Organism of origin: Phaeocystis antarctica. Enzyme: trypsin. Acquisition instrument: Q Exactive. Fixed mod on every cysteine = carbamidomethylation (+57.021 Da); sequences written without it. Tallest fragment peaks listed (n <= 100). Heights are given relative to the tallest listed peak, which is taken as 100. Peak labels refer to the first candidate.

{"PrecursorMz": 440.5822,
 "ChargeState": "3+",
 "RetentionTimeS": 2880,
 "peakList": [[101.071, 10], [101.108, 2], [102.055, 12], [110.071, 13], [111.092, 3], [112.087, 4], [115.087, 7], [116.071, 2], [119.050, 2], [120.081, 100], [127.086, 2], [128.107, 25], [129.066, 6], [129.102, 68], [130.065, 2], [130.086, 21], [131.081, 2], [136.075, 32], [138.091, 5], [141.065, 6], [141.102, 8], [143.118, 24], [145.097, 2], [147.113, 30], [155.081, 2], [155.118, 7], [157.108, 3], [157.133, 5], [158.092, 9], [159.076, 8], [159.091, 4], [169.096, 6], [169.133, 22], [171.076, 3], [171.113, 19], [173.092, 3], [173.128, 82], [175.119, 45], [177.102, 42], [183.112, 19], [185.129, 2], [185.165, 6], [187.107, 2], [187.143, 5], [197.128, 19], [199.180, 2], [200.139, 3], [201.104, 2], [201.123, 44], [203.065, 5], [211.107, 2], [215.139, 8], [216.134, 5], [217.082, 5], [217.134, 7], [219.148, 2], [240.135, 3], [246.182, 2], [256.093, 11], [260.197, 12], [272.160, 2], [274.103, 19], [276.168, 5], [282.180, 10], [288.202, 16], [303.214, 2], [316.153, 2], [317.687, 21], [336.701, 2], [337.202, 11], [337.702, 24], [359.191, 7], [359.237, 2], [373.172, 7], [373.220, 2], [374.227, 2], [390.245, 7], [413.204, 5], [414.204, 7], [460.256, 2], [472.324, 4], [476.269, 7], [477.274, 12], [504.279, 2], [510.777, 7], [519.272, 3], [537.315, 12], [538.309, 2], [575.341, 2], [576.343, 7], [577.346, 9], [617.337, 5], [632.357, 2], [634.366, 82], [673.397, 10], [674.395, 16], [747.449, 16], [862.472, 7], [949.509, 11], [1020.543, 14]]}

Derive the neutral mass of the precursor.
1318.725 Da. Working: subtract the proton mass 1.00728 from the m/z, then multiply by 3.

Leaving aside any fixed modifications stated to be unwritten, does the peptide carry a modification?
None to report.

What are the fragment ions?
101.108: immonium K | 112.087: immonium R-NH3 | 120.081: immonium F | 131.081: int. AS-CO | 141.065: int. AS-H2O | 143.118: int. VA-CO | 157.108: y1-H2O | 158.092: y1-NH3 | 159.076: int. AS | 171.113: int. VA | 173.128: a2 | 175.119: y1 | 183.112: b2-H2O | 201.123: b2 | 203.065: int. SD | 216.134: int. SK | 256.093: int. ASD-H2O | 272.160: int. TVA | 274.103: int. ASD | 282.180: b3-H2O | 303.214: y2 | 317.687: y5 2+ | 359.191: int. TVAS | 373.172: int. VASD | 373.220: y3-NH3 | 374.227: y6 2+ | 390.245: y3 | 413.204: int. SDIP | 460.256: int. PFSK | 510.777: y9 2+ | 537.315: y4 | 617.337: y5-NH3 | 634.366: y5 | 747.449: y6 | 862.472: y7 | 949.509: y8 | 1020.543: y9

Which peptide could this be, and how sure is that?
VTVASDIPFSKR
Confidence: 99%

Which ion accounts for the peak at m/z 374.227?
Assignment for m/z 374.227: y6 2+, i.e. the last 6 residues (IPFSKR), charge 2+.